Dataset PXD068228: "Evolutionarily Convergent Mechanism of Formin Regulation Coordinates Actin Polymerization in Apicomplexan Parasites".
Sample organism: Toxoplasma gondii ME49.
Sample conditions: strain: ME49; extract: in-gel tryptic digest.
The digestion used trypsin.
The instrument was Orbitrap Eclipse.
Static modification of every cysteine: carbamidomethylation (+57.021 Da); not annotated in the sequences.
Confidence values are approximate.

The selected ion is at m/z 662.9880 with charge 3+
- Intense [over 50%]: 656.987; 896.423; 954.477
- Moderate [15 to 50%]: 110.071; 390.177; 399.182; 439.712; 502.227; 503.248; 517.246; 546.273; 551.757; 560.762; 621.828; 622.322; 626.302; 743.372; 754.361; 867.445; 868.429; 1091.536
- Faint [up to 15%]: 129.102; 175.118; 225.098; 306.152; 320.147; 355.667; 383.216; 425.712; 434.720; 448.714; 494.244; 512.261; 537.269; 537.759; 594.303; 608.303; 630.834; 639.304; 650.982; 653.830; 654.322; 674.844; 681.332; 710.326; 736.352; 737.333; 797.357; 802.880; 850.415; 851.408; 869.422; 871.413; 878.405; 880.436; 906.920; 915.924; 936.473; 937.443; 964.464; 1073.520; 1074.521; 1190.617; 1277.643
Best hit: RTEDHASVHSIQNEHAR
Probability: 0.99
Modifications: none | Calculated monoisotopic mass: 1985.9416 Da | Precursor mass error: +0.3 ppm | Matched intensity: 86% | Protein match: GYF domain-containing protein (TGME49_298610, A0A125YK80) | Organism: Toxoplasma gondii | Neutral mass: 1985.942 Da
Peak assignments:
immonium H 110.07
y1+ 175.12
int(HS) 225.10
b5++ 320.15
b6++ 355.67
y3+ 383.22
b7-H2O++ 390.18
b7++ 399.18
y7-NH3++ 425.71
b8-H2O++ 439.71
b8++ 448.71
y4-H2O+ 494.24
b4+ 502.23
y4+ 512.26
b9++ 517.25
y9-H2O++ 537.27
y9-NH3++ 537.76
y9++ 546.27
b10-H2O++ 551.76
b10++ 560.76
b11-H2O++ 608.30
y5+ 626.30
precursor-H2O+++ 656.99
y12++ 674.84
b12++ 681.33
b6+ 710.33
y6-H2O+ 736.35
y6-NH3+ 737.33
y13++ 743.37
y6+ 754.36
b7+ 797.36
b14++ 802.88
y7-NH3+ 850.42
y7+ 867.45
a8+ 868.43
b15++ 871.41
b8-H2O+ 878.41
b8+ 896.42
b16++ 906.92
y16++ 915.92
y8-H2O+ 936.47
y8-NH3+ 937.44
y8+ 954.48
y9-H2O+ 1073.52
y9-NH3+ 1074.52
y9+ 1091.54
y10+ 1190.62
y11+ 1277.64